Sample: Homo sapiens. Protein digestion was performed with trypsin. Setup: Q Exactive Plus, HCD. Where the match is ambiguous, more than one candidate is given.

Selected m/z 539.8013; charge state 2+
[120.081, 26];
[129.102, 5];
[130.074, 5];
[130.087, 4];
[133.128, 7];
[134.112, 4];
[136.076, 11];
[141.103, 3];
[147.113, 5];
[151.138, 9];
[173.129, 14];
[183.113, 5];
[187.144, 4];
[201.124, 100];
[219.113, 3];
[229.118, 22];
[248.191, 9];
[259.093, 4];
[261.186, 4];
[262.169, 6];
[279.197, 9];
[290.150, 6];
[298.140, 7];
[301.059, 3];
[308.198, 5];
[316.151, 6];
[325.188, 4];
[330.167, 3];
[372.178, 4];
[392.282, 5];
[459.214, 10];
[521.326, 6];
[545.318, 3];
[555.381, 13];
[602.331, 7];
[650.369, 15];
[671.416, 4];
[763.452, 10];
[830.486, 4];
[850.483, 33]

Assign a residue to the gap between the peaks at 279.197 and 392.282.
Taking the difference yields 113.085, in agreement with leucine or isoleucine (L/I), residue mass 113.084.

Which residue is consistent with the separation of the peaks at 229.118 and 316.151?
Between the peaks lies a gap of 87.033, matching serine (S), for which the residue mass is 87.032.

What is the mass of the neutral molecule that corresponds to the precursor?
Computed: 1077.588 Da. Method: (m/z − 1.00728) × 2.

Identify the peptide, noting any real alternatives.
DLSLEEIQK(+4) [secure]

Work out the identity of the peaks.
{"151.138": "y1 +K(+4)", "279.197": "y2 +Q", "392.282": "y3 +I", "521.326": "y4 +E", "650.369": "y5 +E", "763.452": "y6 +L", "850.483": "y7 +S", "229.118": "b2 +DL", "316.151": "b3 +S", "133.128": "y1-H2O", "134.112": "y1-NH3", "261.186": "y2-H2O", "262.169": "y2-NH3", "298.140": "b3-H2O", "201.124": "a2", "259.093": "int. EE", "330.167": "int. SLE", "372.178": "int. LEE"}

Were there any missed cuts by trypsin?
There are none.

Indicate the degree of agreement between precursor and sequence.
Using the theoretical m/z of 539.8001, one obtains an error of +2.3 ppm.

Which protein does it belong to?
Stathmin (STMN1, P16949), residues 44 to 52; it is shared, with other genes numbering 1.

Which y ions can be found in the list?
y1, y2, y3, y4, y5, y6 and y7.